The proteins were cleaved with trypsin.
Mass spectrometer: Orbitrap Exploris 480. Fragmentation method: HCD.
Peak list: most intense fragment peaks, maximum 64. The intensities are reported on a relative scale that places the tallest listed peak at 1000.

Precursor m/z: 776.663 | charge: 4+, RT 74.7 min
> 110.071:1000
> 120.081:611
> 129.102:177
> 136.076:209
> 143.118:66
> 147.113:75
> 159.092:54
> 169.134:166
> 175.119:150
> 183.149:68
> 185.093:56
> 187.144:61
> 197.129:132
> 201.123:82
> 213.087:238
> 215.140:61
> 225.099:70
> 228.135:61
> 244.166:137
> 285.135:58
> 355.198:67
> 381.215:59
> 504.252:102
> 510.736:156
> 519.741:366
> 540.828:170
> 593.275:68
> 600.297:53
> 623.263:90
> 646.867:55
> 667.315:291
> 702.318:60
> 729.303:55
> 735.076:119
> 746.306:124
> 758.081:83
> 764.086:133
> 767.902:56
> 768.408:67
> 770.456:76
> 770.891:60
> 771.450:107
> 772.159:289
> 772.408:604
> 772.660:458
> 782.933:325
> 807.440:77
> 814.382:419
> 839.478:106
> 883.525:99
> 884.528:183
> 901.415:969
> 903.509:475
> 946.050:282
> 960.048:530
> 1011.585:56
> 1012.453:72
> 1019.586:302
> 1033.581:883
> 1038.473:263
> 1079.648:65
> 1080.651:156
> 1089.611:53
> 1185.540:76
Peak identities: 175.119 = y1 | 504.252 = y4 | 667.315 = y5 | 814.382 = y6 | 901.415 = y7 | 1038.473 = y8 | 519.741 = y8²⁺ | 1185.540 = y9 | 593.275 = y9²⁺ | 215.140 = b2 | 782.933 = b13²⁺ | 839.478 = b14²⁺ | 903.509 = b16²⁺ | 960.048 = b17²⁺ | 1033.581 = b18²⁺ | 735.076 = b19³⁺ | 764.086 = b20³⁺ | 510.736 = y8-H2O²⁺ | 197.129 = b2-H2O | 187.144 = a2 | 772.159 = parent-H2O⁴⁺ | 772.408 = parent-NH3⁴⁺ | 225.099 = int(HS) | 285.135 = int(FH) | 110.071 = Imm-H | 120.081 = Imm-F | 136.076 = Imm-Y | 772.660 = parent-NH3⁴⁺ 13C
First choice: LTEPHRLARYVLDLAGLFHSFYNSQR
Match probability: 90%
Chemical formula: C142H215N41O38
Calculated monoisotopic mass: 3102.6152 Da
Share of listed intensity explained: 71%
Bonds covered: 11 of 25
Observed mass: 3102.623 Da